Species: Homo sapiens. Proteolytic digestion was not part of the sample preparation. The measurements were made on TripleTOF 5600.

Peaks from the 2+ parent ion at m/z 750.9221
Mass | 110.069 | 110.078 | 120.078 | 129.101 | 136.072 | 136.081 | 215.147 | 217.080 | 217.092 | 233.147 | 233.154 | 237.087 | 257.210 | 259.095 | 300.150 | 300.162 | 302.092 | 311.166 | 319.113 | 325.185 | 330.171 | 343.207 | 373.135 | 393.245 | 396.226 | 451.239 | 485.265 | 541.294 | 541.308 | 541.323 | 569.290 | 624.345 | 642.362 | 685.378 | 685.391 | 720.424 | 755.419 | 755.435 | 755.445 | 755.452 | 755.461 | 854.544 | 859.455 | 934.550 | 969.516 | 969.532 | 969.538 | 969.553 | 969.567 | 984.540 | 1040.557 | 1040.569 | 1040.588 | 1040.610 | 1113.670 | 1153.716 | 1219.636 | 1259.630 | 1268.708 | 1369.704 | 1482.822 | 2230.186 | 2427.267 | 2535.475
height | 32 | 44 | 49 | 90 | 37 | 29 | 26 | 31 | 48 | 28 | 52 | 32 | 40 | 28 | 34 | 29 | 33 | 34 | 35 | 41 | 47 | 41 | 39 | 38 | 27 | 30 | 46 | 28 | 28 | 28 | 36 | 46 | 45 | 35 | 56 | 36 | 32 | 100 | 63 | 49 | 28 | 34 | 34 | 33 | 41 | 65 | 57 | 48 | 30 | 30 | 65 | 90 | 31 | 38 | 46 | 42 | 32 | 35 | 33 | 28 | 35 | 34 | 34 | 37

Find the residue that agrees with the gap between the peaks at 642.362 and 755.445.
The step is 113.083; leucine or isoleucine (L/I) has residue mass 113.084 and matches it.

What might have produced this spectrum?
GNIKGATIVDALDTL
Confidence in the match: firm

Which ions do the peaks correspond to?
[(233.147, "y2"), (859.455, "y8"), (541.308, "b6"), (642.362, "b7"), (755.445, "b8"), (969.538, "b10"), (485.265, "b10 2+"), (1040.569, "b11"), (1268.708, "b13"), (1369.704, "b14"), (685.378, "b14 2+"), (215.147, "y2-H2O"), (330.171, "y3-H2O"), (396.226, "b4-NH3"), (624.345, "b7-H2O"), (300.150, "DAL internal")]